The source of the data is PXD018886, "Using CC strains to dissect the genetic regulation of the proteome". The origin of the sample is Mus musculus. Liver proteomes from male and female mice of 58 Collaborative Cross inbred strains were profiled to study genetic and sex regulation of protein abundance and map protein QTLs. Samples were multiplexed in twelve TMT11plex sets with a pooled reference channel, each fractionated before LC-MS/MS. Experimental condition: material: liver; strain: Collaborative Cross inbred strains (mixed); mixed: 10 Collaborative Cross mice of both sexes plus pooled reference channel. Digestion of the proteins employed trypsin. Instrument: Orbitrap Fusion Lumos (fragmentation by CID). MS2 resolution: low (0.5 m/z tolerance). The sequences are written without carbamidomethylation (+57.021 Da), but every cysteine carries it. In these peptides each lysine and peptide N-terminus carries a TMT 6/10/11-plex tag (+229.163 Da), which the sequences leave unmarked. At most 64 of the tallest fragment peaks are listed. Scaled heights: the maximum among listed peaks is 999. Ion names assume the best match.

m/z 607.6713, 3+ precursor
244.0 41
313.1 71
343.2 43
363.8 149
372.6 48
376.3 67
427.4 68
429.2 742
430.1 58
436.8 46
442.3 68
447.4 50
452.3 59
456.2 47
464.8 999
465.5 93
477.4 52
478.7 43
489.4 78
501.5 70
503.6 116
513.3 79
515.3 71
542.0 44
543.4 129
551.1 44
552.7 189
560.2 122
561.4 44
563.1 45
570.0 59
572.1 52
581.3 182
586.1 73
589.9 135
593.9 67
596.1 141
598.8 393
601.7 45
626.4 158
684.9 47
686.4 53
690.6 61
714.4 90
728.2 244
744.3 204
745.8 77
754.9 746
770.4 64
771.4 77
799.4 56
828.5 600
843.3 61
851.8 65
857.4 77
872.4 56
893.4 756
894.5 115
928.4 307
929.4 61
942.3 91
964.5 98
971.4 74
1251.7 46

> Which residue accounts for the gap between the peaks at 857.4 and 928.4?
The interval measures 71.0 and matches alanine (A), residue mass 71.0.

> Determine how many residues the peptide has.
A total of 14 residues.

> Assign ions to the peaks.
313.1: y2
429.2: b6++
442.3: y3
464.8: b7++
513.3: b8++
515.3: b3
626.4: b10++
744.3: b5
754.9: b12++
828.5: b13++
857.4: b6
893.4: y7
894.5: y7 isotope
928.4: b7
929.4: b7 isotope
964.5: y8
1251.7: b10

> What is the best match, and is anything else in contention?
1. DLGTQLAPIIQEFF (confidence 99%)

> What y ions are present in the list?
y2, y3, y7 and y8.

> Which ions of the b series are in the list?
b3, b5, b6, b7, b8, b10, b12 and b13.